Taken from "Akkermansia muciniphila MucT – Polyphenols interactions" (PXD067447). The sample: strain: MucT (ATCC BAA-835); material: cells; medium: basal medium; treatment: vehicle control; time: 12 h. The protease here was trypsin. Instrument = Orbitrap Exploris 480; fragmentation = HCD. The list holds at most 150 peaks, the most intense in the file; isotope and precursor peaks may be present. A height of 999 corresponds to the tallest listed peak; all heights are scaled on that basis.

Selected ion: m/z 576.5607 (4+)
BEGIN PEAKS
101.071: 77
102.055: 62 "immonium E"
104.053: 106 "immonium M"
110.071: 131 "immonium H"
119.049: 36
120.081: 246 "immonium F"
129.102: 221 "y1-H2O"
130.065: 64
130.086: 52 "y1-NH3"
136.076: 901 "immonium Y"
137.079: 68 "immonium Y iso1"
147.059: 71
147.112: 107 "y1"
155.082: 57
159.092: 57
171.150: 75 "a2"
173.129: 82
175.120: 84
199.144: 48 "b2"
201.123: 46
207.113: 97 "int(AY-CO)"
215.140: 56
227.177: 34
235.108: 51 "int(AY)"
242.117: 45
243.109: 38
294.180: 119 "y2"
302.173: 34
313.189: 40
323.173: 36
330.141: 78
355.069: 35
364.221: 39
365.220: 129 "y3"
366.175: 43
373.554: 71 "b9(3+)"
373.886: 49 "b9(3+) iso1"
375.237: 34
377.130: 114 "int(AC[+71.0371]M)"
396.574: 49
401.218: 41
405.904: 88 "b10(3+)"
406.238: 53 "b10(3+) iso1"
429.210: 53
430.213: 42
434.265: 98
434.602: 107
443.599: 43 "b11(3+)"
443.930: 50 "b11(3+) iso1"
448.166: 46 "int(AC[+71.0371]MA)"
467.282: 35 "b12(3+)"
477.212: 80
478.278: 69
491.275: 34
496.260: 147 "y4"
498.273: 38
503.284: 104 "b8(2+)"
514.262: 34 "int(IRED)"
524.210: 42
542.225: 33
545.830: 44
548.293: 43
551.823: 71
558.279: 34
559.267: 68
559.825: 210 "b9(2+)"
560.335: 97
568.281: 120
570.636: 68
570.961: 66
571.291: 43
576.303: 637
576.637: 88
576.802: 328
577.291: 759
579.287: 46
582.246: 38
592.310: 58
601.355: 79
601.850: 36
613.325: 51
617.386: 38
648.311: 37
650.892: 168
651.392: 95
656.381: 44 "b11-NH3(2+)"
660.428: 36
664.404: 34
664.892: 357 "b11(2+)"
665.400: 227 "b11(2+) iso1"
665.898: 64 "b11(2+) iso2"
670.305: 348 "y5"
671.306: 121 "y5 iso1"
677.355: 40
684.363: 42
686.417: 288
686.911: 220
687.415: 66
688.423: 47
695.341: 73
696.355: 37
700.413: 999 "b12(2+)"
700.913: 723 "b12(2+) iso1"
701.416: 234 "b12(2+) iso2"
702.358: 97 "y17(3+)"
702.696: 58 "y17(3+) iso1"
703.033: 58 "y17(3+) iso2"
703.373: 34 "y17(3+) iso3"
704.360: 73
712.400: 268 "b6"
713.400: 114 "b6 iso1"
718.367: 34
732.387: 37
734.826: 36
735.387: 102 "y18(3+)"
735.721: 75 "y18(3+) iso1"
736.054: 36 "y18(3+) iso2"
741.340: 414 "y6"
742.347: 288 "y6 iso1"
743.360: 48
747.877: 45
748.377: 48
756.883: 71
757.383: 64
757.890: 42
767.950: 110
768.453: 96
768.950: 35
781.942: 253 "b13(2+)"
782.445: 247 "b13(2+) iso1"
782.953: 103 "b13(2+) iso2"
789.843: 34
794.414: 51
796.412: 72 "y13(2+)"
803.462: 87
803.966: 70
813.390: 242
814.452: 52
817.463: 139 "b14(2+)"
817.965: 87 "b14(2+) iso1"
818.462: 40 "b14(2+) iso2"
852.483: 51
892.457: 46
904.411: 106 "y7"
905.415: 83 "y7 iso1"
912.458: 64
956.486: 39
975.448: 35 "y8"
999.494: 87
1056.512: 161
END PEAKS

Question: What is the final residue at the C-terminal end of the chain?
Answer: The residue is lysine (K).

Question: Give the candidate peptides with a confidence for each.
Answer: VVIREDHRLPLAYAC[+71.0371]MAFK, probability 90%

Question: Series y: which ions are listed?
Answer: y1, y2, y3, y4, y5, y6, y7, y8, y13, y17 and y18.